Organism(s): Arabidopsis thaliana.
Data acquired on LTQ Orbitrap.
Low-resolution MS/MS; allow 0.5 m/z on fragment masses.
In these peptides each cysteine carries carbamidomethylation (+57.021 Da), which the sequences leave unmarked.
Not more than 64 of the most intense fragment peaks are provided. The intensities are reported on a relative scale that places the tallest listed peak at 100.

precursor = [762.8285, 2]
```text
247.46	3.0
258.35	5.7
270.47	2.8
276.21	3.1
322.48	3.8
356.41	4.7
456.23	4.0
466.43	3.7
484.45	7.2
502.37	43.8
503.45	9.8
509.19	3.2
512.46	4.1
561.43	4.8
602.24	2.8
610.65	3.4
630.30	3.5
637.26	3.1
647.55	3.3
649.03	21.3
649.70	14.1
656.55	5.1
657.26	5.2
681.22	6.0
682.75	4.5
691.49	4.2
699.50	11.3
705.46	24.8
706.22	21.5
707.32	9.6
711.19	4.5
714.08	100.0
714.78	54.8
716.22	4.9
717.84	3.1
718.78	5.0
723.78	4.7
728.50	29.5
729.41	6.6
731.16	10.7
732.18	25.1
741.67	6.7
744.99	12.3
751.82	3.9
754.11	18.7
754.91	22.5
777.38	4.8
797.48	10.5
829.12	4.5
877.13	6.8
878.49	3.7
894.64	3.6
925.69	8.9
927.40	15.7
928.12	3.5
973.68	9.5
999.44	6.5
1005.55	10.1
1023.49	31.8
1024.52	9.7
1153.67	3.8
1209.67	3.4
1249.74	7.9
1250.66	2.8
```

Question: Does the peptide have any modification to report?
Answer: Yes. Reportable: phosphorylation on S7.

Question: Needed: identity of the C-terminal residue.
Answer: Lysine, symbol K.

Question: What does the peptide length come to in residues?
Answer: 13 residues in total.

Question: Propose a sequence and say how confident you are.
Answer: DLSGEKS(+79.97)PEPEEK
Reliability: 0.99
Not ruled out: none in contention

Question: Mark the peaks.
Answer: 714.08: precursor-98(2+), 502.37: y4 or b5, 1023.49: y8 or b9, 728.50: y6, 705.46: y12(2+), 649.03: y11(2+), 754.11: precursor-18(2+), 699.50: b7-98, 797.48: b7 or y7-98, 1005.55: b9-18 or y8-18, 925.69: y8-98 or b9-98, 1249.74: b11, 729.41: y6 iso1, 258.35: y2-18, 656.55: y12-98(2+), 878.49: y7-17, 894.64: b8, 630.30: b6, 1209.67: y10, 276.21: y2, 1250.66: b11 iso1

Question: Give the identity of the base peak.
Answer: m/z 714.08 is identified as precursor-98(2+), representing the whole peptide after loss of phosphoric acid.

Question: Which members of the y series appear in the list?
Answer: y2, y6, y10, y11 and y12.

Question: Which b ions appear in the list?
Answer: b6, b8 and b11.

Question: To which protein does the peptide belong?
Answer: Lysine-specific demethylase JMJ25 (JMJ25, Q9SSE9), residues 889 to 901.